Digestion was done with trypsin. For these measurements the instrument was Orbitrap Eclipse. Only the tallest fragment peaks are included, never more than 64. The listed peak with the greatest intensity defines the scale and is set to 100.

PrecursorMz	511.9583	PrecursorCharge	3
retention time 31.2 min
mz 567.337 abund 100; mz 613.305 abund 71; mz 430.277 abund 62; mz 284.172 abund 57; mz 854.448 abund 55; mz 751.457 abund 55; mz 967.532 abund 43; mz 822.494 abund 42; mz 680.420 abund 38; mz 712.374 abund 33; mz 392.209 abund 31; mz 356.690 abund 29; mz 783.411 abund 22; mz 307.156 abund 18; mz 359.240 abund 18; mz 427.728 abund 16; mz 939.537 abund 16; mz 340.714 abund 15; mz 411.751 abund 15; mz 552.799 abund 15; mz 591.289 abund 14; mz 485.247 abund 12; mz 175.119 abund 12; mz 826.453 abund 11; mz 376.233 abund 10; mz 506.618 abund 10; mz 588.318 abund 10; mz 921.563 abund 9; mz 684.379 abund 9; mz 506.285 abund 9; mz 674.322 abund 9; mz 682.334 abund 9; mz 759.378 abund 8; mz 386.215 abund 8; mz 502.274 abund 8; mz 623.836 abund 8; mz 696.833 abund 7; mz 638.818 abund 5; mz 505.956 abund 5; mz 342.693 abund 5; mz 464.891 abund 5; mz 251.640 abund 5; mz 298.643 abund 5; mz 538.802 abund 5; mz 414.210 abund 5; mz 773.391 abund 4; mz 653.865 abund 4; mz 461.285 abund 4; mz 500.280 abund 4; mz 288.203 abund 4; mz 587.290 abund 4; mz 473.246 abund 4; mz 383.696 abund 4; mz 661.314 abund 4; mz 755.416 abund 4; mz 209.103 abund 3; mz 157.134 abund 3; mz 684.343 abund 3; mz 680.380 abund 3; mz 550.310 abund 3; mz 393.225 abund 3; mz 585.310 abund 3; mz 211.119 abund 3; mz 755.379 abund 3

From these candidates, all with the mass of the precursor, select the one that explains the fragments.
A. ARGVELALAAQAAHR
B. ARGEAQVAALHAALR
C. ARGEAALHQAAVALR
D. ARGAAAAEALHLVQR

Answer: B
Matched b and y fragment ions: 3 for A, 30 for B, 9 for C and 3 for D.

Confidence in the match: 99%
Identified fragments:
* 175.119 = y1
* 209.103 = internal HA
* 211.119 = b2-NH3
* 284.172 = y5^2+
* 288.203 = y2
* 298.643 = b6-NH3^2+
* 307.156 = b6^2+
* 340.714 = y6^2+
* 356.690 = b7^2+
* 359.240 = y3
* 376.233 = y7^2+
* 383.696 = b8-NH3^2+
* 386.215 = a4
* 392.209 = b8^2+
* 393.225 = internal AALH
* 411.751 = y8^2+
* 414.210 = b4
* 427.728 = b9^2+
* 430.277 = y4
* 461.285 = y9^2+
* 485.247 = b5
* 505.956 = p-H2O^3+
* 506.285 = p-NH3^3+
* 506.618 = p-NH3^3+ isotope
* 550.310 = y5-NH3
* 552.799 = b11^2+
* 567.337 = y5
* 585.310 = a6
* 588.318 = b12^2+
* 613.305 = b6
* 623.836 = b13^2+
* 653.865 = y13^2+
* 680.380 = b14^2+
* 680.420 = y6
* 684.379 = a7
* 712.374 = b7
* 751.457 = y7
* 755.416 = a8
* 783.411 = b8
* 822.494 = y8
* 826.453 = a9
* 854.448 = b9
* 921.563 = y9
* 939.537 = a10
* 967.532 = b10